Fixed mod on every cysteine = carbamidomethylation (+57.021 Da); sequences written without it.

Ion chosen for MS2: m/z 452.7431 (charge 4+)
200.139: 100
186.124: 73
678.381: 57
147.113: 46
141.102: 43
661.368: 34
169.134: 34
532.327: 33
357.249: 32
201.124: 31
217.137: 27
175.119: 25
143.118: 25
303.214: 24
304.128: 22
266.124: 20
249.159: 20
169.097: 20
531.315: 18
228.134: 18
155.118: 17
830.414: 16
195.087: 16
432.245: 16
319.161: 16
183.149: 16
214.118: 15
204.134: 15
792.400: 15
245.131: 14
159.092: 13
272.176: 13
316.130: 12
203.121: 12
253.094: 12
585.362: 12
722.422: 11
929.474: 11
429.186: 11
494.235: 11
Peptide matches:
1. NVAGHYISPFHDIPLK (prob. 90%)
Chemical formula: C85H126N22O22
Calculated monoisotopic mass: 1806.9417 Da
Share of listed intensity explained: 19%
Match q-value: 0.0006
Source protein: inorganic diphosphatase (PPA2, A0A3Q1LXA8)
Protein positions: 62-77
Measured neutral mass: 1806.943 Da
Stretches of unproven order: N1-V2, A3-F10, D12-I13, P14-L15
Assigned peaks:
147.11 → y1
357.25 → y3
585.36 → y5
722.42 → y6
214.12 → b2
186.12 → a2

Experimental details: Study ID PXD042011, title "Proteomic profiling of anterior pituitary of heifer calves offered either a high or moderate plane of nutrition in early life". Organism: Bos taurus. Recorded for this sample: material: anterior pituitary; time: 21 weeks of age. Protease for the digest: trypsin. Spectra were recorded on Q Exactive HF using HCD fragmentation.